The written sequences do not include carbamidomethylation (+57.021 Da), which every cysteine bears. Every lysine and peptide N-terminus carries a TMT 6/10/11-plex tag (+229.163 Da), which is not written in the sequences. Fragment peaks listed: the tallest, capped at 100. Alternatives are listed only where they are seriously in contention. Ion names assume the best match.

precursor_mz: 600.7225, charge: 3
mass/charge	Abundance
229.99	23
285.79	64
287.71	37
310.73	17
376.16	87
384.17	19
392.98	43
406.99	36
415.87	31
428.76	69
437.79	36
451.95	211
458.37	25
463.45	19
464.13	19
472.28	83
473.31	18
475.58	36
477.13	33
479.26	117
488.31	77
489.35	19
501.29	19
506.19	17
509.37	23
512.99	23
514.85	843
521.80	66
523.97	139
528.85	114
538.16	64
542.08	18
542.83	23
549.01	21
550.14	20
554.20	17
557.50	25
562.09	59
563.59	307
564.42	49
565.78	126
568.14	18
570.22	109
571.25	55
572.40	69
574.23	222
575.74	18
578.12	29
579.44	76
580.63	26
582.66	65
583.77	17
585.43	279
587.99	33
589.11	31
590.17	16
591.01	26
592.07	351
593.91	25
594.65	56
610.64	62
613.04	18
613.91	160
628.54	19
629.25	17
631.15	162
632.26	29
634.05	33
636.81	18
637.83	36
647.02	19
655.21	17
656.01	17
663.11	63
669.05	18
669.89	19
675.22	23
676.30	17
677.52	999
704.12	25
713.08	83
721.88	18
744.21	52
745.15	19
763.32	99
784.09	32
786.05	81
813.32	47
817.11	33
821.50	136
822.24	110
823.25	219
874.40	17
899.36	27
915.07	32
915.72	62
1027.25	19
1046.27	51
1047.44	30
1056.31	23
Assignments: y_1 at 376.16; y_3 at 574.23; y_4 at 631.15; y_9^2 at 591.01; b_1 at 392.98; b_6^2 at 472.28; b_7^2 at 528.85; b_8^2 at 585.43; b_9^2 at 613.91; b_11^2 at 713.08; a_3 at 592.07; y_4+i at 632.26
Call: YARPIIILGPTK (99%)
Modified residues: only the fixed ones; Elemental formula: C80[13C]8H148N18[15N]2O19; Calculated mass: 1799.1439 Da; Mass error: +1.0 ppm; Bond coverage: 7 of 11; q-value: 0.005; From protein: Disks large homolog 4 (Dlg4, Q62108); Residues: 533-544; Order taken from the database: A2-R3, P4-I6, P10-T11

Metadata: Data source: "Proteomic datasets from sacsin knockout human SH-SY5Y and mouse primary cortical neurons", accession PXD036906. The sample was obtained from Mus musculus. Digestion: trypsin. The technique used to fragment the peptides was CID. Fragment masses are of low resolution, good to about 0.5 m/z.